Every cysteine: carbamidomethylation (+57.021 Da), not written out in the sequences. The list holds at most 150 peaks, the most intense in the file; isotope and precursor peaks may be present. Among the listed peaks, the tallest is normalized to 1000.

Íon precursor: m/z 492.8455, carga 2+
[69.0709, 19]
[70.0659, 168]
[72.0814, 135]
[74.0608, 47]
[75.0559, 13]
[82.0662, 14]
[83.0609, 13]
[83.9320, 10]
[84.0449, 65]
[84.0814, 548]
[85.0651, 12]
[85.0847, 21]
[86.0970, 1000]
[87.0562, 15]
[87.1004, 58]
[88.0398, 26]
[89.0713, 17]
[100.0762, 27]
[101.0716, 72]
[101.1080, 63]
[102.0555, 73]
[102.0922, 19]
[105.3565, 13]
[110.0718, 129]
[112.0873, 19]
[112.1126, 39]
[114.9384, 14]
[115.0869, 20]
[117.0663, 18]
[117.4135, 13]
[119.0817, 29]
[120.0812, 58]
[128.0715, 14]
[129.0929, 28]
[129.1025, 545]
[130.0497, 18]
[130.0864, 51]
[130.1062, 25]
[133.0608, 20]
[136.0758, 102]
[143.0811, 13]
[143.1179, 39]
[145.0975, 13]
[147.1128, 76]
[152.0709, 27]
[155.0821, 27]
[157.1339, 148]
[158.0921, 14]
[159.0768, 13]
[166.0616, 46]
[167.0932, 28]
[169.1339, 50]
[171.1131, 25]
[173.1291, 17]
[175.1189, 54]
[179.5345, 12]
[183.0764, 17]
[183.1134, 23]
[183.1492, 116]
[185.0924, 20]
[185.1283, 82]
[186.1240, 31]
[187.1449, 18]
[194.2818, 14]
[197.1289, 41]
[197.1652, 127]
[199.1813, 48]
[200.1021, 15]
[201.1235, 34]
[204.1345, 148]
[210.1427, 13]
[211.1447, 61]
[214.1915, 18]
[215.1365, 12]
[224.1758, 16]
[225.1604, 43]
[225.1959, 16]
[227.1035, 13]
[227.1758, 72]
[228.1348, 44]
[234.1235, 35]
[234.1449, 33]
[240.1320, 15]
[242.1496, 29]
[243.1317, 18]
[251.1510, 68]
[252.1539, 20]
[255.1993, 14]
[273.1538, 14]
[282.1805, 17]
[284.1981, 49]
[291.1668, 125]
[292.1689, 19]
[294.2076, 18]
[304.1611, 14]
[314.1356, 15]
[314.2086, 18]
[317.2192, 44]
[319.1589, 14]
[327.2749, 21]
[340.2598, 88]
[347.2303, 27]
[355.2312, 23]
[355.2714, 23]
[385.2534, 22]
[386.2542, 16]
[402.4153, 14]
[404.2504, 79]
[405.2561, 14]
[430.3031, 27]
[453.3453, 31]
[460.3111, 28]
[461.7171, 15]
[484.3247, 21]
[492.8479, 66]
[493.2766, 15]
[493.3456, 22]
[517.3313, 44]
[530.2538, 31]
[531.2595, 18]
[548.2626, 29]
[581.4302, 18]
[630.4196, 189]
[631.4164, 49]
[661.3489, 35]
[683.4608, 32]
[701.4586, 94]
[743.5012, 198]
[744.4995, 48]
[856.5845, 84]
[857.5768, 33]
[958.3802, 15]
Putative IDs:
#1 KILLIISGK | confident, 99%
Precursor mass error: +2.2 ppm
Intensity explained: 51%
Cleavages seen: 8 of 8
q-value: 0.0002
Source protein: Glucosamine-6-phosphate deaminase (nagB, B0MGE9)
Residues: 209-217
Organism: Anaerostipes caccae
Neutral mass: 983.676 Da
Peak assignments: {"86.0970": "imm(L/I)", "84.0814": "imm(K-NH3)", "129.1025": "y1-H2O", "743.5012": "y7", "630.4196": "y6", "204.1345": "y2", "291.1668": "y3", "340.2598": "internal ILL", "856.5845": "y8", "404.2504": "y4", "147.1128": "y1", "492.8479": "p(2+)", "101.1080": "a1", "87.1004": "imm(L/I) M+1", "130.0864": "y1-NH3", "744.4995": "y7 M+1", "517.3313": "y5", "225.1604": "b2-NH3", "186.1240": "y2-H2O", "453.3453": "internal ILLI", "130.1062": "y1-H2O M+1", "355.2714": "b3", "493.3456": "p(2+) M+1", "484.3247": "p-NH3(2+)", "327.2749": "a3", "85.0847": "imm(K-NH3) M+1", "292.1689": "y3 M+1", "214.1915": "a2", "314.2086": "internal IIS", "224.1758": "b2-H2O", "273.1538": "y3-H2O", "405.2561": "y4 M+1"}

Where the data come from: Species in the dataset: Anaerostipes caccae and Pseudoramibacter alactolyticus. Sample conditions: material: cells; time: mid-exponential phase. The sample was digested using trypsin. Measured on Q Exactive (HCD).